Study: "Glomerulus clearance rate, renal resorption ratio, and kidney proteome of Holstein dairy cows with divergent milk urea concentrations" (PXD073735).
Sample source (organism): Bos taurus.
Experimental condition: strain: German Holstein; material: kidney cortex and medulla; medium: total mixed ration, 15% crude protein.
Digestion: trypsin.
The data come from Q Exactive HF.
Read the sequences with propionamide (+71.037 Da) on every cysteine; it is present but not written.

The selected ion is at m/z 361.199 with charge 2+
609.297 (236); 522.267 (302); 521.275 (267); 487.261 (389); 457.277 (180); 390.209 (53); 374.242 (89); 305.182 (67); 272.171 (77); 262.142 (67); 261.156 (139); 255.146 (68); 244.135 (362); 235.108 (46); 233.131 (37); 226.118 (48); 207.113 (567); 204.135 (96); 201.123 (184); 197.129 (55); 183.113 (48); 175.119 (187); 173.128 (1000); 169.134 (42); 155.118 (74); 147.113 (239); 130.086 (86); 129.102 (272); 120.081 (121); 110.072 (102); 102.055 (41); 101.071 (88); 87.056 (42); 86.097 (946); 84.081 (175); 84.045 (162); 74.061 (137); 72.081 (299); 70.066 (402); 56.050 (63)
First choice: TVM[Oxidation]IGGK
How sure: 0.99
Modifications: oxidation on M3
Molecular formula: C30H56N8O10S
Theoretical neutral mass: 720.3840 Da
Matched intensity: 53%
Backbone bonds with an ion: 5 of 6
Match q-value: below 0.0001
Precursor neutral mass: 720.383 Da
Order not fixed by the main ion series: T1-V2
Assigned peaks: 72.081 imm V; 74.061 a1+; 84.081 imm K-NH3; 86.097 imm L/I; 129.102 y1-H2O+; 130.086 y1-NH3+; 147.113 y1+; 173.128 a2+; 183.113 b2-H2O+; 201.123 b2+; 204.135 y2+; 261.156 y3+; 374.242 y4+; 457.277 y5-CH4SO+; 521.275 y5+